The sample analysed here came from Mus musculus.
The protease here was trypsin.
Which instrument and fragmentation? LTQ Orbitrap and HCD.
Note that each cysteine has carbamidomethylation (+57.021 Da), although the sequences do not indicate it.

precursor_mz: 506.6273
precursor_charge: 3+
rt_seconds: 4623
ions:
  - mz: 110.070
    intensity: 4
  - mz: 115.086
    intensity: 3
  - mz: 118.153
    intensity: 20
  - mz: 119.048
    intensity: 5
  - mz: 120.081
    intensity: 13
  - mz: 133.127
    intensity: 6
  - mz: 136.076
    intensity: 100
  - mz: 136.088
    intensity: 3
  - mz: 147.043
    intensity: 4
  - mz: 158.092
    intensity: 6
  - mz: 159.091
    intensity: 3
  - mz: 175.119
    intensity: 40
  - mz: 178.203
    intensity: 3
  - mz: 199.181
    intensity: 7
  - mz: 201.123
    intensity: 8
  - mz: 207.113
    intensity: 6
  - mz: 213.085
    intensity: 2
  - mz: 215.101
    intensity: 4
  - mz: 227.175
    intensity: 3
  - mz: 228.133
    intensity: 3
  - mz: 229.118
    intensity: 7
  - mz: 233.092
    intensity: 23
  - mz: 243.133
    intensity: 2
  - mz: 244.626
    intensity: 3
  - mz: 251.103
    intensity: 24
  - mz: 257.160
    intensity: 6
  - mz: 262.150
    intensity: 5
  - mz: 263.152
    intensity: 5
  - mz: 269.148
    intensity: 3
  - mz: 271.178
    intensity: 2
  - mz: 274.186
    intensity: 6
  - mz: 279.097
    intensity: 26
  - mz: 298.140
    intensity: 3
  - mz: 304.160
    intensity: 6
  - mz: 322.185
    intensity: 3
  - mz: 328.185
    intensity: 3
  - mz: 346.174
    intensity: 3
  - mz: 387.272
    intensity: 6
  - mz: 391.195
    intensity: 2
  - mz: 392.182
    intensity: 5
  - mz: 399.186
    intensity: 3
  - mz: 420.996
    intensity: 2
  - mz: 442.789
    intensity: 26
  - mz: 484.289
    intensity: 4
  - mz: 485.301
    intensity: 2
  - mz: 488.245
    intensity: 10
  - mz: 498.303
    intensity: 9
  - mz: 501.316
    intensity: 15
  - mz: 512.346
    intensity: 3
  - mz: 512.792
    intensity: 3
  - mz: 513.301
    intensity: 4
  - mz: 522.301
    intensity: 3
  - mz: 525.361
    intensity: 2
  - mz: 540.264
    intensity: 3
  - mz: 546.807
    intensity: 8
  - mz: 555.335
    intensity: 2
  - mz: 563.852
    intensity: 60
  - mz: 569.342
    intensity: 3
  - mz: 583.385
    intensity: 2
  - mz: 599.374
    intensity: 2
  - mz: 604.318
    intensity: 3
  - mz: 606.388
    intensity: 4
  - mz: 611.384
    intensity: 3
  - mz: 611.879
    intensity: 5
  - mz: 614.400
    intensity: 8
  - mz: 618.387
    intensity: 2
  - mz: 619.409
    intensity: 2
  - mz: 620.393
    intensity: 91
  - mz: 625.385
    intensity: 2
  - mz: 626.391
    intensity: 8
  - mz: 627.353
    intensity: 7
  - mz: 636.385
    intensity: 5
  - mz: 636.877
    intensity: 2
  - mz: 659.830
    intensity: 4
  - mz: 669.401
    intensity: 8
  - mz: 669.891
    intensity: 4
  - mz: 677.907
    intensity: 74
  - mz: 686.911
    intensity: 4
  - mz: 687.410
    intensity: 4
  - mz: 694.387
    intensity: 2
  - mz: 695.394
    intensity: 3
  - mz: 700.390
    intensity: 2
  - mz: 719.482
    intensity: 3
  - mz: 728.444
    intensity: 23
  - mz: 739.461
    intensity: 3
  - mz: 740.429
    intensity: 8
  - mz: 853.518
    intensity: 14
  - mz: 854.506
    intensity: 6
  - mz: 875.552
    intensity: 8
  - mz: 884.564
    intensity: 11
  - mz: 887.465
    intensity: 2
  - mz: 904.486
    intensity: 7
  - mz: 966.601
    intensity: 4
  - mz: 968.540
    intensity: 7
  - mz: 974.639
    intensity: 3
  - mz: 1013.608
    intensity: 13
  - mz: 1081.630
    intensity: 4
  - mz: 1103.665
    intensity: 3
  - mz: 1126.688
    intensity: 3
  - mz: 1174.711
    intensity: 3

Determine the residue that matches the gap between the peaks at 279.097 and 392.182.
Here the gap is 113.085, a match for leucine or isoleucine (L/I) with its residue mass of 113.084.

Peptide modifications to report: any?
Yes. On the peptide: dimethylation on K6.

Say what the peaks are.
y1 +R = 175.119; y2 +V = 274.186; y3 +I = 387.272; y4 +N = 501.316; y5 +I = 614.400; y6 +N = 728.444; y7 +K(me2) = 884.564; y7²⁺ = 442.789; y8 +E = 1013.608; y9 +L = 1126.688; y9²⁺ = 563.852; y10²⁺ +L = 620.393; y11²⁺ +D = 677.907; b2 +YD = 279.097; b3 +L = 392.182; b7 = 904.486; y1-NH3 = 158.092; y2-NH3 = 257.160; y4-NH3 = 484.289; y8-H2O²⁺ = 498.303; y9-NH3²⁺ = 555.335; y10-H2O²⁺ = 611.384; y10-NH3²⁺ = 611.879; y11-NH3²⁺ = 669.401; a2 = 251.103; int. LL-CO = 199.181; int. DL-CO = 201.123; int. LL = 227.175; int. NI = 228.133; int. DL = 229.118; int. LE = 243.133; int. K(me2)N = 271.178; int. LLEK(me2) = 512.346; int. LEK(me2)N = 513.301; immonium Y = 136.076

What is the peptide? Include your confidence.
YDLLEK(me2)NINIVR (confidence 90%)

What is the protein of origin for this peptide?
Aconitate hydratase, mitochondrial (Aco2, Q99KI0), residues 45 to 56.

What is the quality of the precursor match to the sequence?
The calculated value is m/z 506.6277, and the resulting error is -0.8 ppm.